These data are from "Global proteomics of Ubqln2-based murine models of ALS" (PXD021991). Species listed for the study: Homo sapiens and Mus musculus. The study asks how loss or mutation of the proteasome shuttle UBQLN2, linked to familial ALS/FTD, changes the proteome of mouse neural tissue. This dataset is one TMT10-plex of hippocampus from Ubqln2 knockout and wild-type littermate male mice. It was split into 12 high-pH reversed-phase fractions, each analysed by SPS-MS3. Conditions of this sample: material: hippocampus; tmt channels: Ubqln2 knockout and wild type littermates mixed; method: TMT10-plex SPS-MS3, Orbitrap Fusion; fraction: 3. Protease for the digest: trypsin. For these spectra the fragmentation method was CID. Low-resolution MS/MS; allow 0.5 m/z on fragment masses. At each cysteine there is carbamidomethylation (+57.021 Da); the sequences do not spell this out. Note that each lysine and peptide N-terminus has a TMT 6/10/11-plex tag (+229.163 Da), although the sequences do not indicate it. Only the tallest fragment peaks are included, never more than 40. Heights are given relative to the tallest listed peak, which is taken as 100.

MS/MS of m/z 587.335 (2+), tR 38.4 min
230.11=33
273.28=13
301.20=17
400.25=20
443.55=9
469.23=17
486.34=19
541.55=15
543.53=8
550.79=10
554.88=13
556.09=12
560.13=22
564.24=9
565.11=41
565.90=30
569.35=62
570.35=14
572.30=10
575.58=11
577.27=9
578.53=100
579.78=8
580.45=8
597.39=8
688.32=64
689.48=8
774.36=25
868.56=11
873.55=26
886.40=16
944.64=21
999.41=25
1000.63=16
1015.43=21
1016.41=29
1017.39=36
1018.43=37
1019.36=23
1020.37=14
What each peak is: 486.34: y4, 774.36: y6, 873.55: y7, 301.20: b1, 400.25: b2, 560.13: b3, 688.32: b4, 886.40: b6, 999.41: b7, 469.23: y4-NH3, 273.28: a1, 578.53: p-H2O^2+, 689.48: b4 isotope
Putative peptide: AVCQPTLR
Reliability: firm, 99%
Mods: only the fixed ones | Chemical formula: C47[13C]4H89N14[15N]O14S | Calculated mass: 1172.6539 Da | Taxon: Mus musculus | Observed mass: 1172.655 Da